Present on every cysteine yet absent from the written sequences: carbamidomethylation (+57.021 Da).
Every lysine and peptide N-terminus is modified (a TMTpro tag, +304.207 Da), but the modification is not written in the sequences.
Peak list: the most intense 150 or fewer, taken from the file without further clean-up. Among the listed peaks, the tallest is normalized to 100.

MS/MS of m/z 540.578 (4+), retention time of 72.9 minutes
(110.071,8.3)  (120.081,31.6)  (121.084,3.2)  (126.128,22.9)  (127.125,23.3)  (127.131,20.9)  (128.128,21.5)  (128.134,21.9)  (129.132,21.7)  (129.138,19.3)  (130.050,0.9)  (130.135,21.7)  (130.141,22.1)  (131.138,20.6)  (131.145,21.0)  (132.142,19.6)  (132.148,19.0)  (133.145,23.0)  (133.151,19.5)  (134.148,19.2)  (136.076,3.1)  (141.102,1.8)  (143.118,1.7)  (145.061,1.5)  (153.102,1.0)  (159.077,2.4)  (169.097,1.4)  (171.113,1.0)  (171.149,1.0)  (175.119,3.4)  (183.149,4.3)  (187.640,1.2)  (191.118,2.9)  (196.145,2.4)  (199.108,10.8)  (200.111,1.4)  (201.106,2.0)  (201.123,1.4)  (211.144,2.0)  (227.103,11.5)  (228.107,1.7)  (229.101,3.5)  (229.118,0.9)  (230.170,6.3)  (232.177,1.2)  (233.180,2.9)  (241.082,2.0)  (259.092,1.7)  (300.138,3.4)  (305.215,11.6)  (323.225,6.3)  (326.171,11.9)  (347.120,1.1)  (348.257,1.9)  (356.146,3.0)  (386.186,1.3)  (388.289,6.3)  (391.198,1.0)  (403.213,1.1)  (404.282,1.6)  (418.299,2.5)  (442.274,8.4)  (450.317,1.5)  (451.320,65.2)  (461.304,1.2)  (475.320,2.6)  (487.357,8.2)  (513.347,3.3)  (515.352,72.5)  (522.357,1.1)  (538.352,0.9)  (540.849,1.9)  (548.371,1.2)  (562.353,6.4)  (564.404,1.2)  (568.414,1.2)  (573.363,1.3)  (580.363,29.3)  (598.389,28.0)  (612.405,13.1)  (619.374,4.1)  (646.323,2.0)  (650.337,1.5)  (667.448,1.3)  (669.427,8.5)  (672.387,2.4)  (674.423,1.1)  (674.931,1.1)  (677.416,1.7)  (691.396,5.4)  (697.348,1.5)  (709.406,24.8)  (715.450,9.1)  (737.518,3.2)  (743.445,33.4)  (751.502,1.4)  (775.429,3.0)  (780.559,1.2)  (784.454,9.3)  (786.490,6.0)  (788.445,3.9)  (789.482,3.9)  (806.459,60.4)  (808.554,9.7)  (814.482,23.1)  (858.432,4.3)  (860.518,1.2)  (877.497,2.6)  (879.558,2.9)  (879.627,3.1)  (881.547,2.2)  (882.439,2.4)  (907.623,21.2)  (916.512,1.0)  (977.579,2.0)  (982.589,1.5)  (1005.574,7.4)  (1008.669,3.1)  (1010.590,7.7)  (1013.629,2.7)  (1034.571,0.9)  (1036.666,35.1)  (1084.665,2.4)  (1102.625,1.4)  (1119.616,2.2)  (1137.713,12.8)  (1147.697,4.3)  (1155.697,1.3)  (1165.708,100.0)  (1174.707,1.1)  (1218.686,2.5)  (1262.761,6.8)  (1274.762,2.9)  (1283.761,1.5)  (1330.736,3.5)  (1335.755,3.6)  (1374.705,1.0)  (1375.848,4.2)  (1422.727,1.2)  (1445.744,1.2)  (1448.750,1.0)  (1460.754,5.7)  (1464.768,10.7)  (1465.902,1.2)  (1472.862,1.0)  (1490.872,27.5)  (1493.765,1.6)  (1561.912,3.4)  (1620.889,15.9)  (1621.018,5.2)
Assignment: KAVEEPLN[+0.9840]AFK (0.99)
Theoretical neutral mass: 2158.2819 Da
Matched intensity: 57%
Backbone bonds with an ion: 10 of 10
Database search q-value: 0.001
Stretches of unproven order: none
Assignments: 451.320 y1, 598.389 y2, 669.427 y3, 784.454 y4, 737.518 b1, 808.554 b2, 907.623 b3, 1036.666 b4, 1165.708 b5, 1262.761 b6, 1375.848 b7, 1490.872 b8, 1561.912 b9, 1147.697 b5-H2O, 1472.862 b8-H2O, 780.559 a2, 879.627 a3, 1008.669 a4, 1137.713 a5, 326.171 internal-PLN[+0.9840], 356.146 internal-EEP, 120.081 immonium F, 305.215 tag ion, 126.128 reporter ion, 127.125 reporter ion, 127.131 reporter ion, 128.128 reporter ion, 128.134 reporter ion, 129.132 reporter ion, 129.138 reporter ion, 130.135 reporter ion, 130.141 reporter ion, 131.138 reporter ion, 131.145 reporter ion, 132.142 reporter ion, 132.148 reporter ion, 133.145 reporter ion, 133.151 reporter ion, 134.148 reporter ion, 121.084 immonium F isotope

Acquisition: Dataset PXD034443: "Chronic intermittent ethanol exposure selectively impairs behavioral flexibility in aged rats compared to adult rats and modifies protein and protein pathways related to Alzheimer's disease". Sample organism: Rattus norvegicus. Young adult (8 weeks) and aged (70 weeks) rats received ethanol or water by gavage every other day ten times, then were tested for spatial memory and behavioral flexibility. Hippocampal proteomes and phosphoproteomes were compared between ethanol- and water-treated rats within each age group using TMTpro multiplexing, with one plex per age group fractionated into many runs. Recorded for this sample: material: hippocampus; time: young adult (8 weeks old at start); tmt mix: ethanol gavage and water gavage rats; fraction: 4. Proteolytic enzyme: trypsin. The mass spectrometer was Q Exactive HF.